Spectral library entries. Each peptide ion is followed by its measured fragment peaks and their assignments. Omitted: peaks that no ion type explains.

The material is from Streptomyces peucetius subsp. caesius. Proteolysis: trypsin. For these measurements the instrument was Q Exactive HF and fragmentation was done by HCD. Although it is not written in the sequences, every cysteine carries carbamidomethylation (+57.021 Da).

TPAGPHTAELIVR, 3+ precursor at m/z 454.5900
110.072  74 <imm H> / 158.093  22 <y1-NH3> / 171.113  42 <a2> / 175.119  100 <y1> / 387.271  28 <y3> / 460.769  30 <y8-H2O++> / 500.355  35 <y4> / 582.333  40 <y11++> / 629.396  38 <y5> / 700.441  51 <y6>
801.485  55 <y7>
P(correct): 0.99

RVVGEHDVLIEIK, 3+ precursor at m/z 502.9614
110.072  36 <imm H> / 120.081  22 <b2-NH3++> / 129.102  30 <y1-H2O> / 130.087  21 <y1-NH3> / 147.113  30 <y1> / 215.138  5 <internal IE-CO> / 243.136  6 <internal IE> / 253.092  5 <internal HD> / 260.197  20 <y2> / 286.140  4 <internal VGE>
339.689  13 <b6++> / 356.218  5 <internal LIE> / 371.228  4 <y3-H2O> / 388.194  5 <b7-H2O++> / 397.202  100 <b7++> / 412.268  5 <b4> / 446.736  49 <b8++> / 513.315  9 <a5> / 541.310  33 <b5> / 793.391  9 <b7>
892.460  5 <b8>
P(correct): 0.99

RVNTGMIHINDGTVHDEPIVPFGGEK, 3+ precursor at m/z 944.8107
253.093  6 <internal HD> / 382.136  7 <internal HDE> / 390.199  18 <y4> / 455.238  11 <b8++> / 568.804  6 <b10++> / 626.315  6 <b11++> / 634.320  100 <y6> / 659.330  7 <b6> / 662.828  12 <y12++> / 663.330  12 <y12++ isotope>
696.346  15 <b13-H2O++> / 705.351  7 <b13++> / 733.389  12 <y7> / 745.875  7 <b14-H2O++> / 772.413  21 <b7> / 823.413  7 <b15++> / 880.930  18 <b16++> / 909.478  11 <b8> / 936.441  6 <b17-H2O++> / 1005.525  6 <b9-NH3>
1022.560  10 <b9> / 1050.520  14 <b19++> / 1072.566  9 <y10> / 1100.055  16 <b20++> / 1187.599  14 <y11> / 1251.628  21 <b11> / 1324.657  11 <y12> / 1480.762  7 <a14> / 1508.756  9 <b14>
P(correct): 0.99

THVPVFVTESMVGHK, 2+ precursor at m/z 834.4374
129.103  2 <y1-H2O> / 167.093  6 <internal GH-CO> / 169.134  4 <internal VP-CO> / 195.088  18 <internal GH> / 197.129  8 <internal VP> / 211.119  3 <a2> / 221.104  4 <b2-H2O> / 239.114  100 <b2> / 294.156  3 <internal VGH> / 320.172  8 <b3-H2O>
338.183  71 <b3> / 341.194  3 <y3> / 344.197  4 <internal PVF> / 440.262  3 <y4> / 443.267  3 <internal VPVF> / 571.305  2 <y5> / 658.336  4 <y6> / 888.425  6 <y8> / 987.494  3 <y9> / 1134.564  5 <y10>
1312.671  6 <y12-H2O> / 1330.685  46 <y12> / 1429.749  5 <y13>
P(correct): 0.99

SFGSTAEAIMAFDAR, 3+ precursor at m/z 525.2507
120.081  28 <imm F> / 158.093  7 <y1-NH3> / 173.092  4 <internal TA> / 175.090  6 <internal MA-CO> / 175.119  18 <y1> / 201.087  6 <internal AE> / 203.085  5 <internal MA> / 207.113  50 <a2> / 229.130  7 <y2-NH3> / 235.108  8 <b2>
246.156  100 <y2> / 272.125  4 <internal AEA> / 334.140  4 <internal AFD> / 344.156  4 <y3-NH3> / 361.185  7 <y3> / 508.251  20 <y4> / 533.234  4 <b6-H2O> / 579.290  47 <y5> / 662.277  5 <b7-H2O> / 680.290  4 <b7>
710.329  52 <y6> / 733.315  6 <b8-H2O> / 751.323  4 <b8> / 823.416  10 <y7> / 894.439  5 <y8> / 1023.490  4 <y9>
P(correct): 0.99